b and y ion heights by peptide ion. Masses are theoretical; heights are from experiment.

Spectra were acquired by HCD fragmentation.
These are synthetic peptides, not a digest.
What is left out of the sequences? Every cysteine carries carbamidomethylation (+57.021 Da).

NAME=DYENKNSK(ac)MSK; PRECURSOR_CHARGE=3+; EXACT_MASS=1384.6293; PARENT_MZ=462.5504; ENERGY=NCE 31
mz	Height	ion
147.11	47	y1
234.14	83	y2
279.10	38	b2
311.67	7	y5++
365.19	65	y3
408.14	5	b3
432.73	42	y7++
489.76	76	y8++
535.29	35	y4
554.28	69	y9++
622.32	79	y5
635.81	12	y10++
736.37	100	y6
764.32	5	b6
851.35	4	b7
864.46	22	y7
978.50	3	y8
END

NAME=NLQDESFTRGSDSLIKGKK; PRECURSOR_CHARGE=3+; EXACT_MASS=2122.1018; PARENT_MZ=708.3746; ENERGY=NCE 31
mz	Height	ion
147.11	15	y1
228.13	26	b2
275.21	2	y2
332.23	11	y3
356.19	10	b3
387.27	2	y7++
460.32	6	y4
573.41	3	y5
594.86	9	y11++
645.38	2	y12++
718.91	5	y13++
762.43	14	y14++
773.52	7	y7
826.95	16	y15++
884.47	71	y16++
948.49	100	y17++
1005.04	2	y18++
END

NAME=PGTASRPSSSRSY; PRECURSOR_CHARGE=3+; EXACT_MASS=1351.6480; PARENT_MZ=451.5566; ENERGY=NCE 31
mz	Height	ion
155.08	6	b2
182.08	2	y1
256.13	2	b3
285.65	1	b6++
513.75	4	y9++
549.27	10	y10++
599.79	26	y11++
628.30	100	y12++
783.36	4	y7
END

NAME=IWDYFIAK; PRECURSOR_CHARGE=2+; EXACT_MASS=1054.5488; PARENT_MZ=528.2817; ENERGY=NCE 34
mz	Height	ion
147.11	15	y1
218.15	27	y2
300.17	16	b2
331.23	26	y3
415.20	7	b3
471.74	1	y7++
478.30	17	y4
578.26	2	b4
641.37	31	y5
725.33	8	b5
756.39	100	y6
942.47	76	y7
END

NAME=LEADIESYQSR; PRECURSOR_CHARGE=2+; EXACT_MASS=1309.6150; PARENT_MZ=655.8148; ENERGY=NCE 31
mz	Height	ion
175.12	22	y1
243.13	93	b2
262.15	6	y2
314.17	12	b3
390.21	8	y3
429.20	32	b4
553.27	18	y4
640.30	58	y5
671.32	4	b6
769.35	91	y6
882.43	46	y7
997.46	41	y8
1068.50	100	y9
1197.54	13	y10
END

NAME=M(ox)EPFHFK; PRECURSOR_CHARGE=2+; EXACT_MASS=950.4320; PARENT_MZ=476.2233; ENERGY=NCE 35
mz	Height	ion
147.11	31	y1
277.09	22	b2
294.18	51	y2
338.18	23	y5++
374.14	2	b3
431.24	69	y3
521.21	15	b4
578.31	25	y4
658.27	4	b5
675.36	100	y5
804.40	4	y6
END

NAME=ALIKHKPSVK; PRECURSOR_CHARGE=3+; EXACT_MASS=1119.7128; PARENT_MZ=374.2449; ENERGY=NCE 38
mz	Height	ion
147.11	39	y1
185.13	17	b2
215.64	5	y4++
246.18	22	y2
333.21	23	y3
348.21	14	y6++
412.26	17	y7++
430.27	100	y4
558.36	21	y5
695.42	18	y6
823.51	4	y7
END

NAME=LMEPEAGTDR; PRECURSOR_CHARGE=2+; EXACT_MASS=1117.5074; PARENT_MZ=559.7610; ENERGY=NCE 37
mz	Height	ion
175.12	24	y1
245.13	29	b2
290.15	3	y2
373.18	20	y7++
374.17	3	b3
391.19	2	y3
448.22	17	y4
519.25	40	y5
648.29	18	y6
728.33	4	b7
745.35	100	y7
874.39	26	y8
1005.43	8	y9
END

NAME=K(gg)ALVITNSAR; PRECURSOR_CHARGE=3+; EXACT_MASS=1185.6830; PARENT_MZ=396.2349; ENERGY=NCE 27
mz	Height	ion
175.12	12	y1
246.16	6	y2
274.64	7	y5++
314.18	11	b2
333.19	26	y3
427.27	44	b3
447.23	57	y4
472.78	12	y9++
526.33	77	b4
548.28	100	y5
639.42	27	b5
661.36	25	y6
760.43	6	y7
END

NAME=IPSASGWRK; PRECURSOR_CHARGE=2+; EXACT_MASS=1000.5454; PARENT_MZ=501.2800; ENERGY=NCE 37
mz	Height	ion
147.11	10	y1
211.14	6	b2
298.18	2	b3
303.21	2	y2
317.18	4	y5++
352.70	3	y6++
396.21	9	y7++
444.74	71	y8++
489.29	3	y3
546.31	12	y4
633.35	28	y5
699.35	1	b7
704.38	40	y6
791.42	100	y7
888.47	33	y8
END

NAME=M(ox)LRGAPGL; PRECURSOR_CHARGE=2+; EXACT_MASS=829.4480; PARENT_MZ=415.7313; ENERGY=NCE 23
mz	Height	ion
132.10	16	y1
273.15	6	b5++
286.18	63	y3
321.67	12	b6++
350.18	11	b7++
417.23	1	b3
545.29	100	b5
570.34	4	y6
683.42	1	y7
699.36	47	b7
END

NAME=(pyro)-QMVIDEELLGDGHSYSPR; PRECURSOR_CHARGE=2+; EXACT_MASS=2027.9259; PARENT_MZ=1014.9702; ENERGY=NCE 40
mz	Height	ion
175.12	18	y1
243.08	5	b2
272.17	30	y2
342.15	60	b3
359.20	19	y3
455.23	34	b4
488.22	6	y9++
522.27	13	y4
544.76	4	y10++
570.26	22	b5
601.30	1	y11++
609.30	29	y5
699.30	7	b6
746.36	11	y6
803.38	100	y7
828.34	2	b7
918.41	9	y8
975.43	59	y9
1088.51	36	y10
1201.60	18	y11
1330.64	9	y12
1459.68	9	y13
1574.71	10	y14
1687.79	2	y15
END

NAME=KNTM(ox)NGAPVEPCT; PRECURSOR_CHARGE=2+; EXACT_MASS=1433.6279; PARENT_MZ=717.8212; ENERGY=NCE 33
mz	Height	ion
120.07	1	y1
280.10	34	y2
367.17	1	b7++
377.15	100	y3
415.69	2	b8++
506.19	2	y4
605.26	1	y5
702.31	5	y6
733.33	13	b7
929.45	4	b9
1058.49	12	b10
END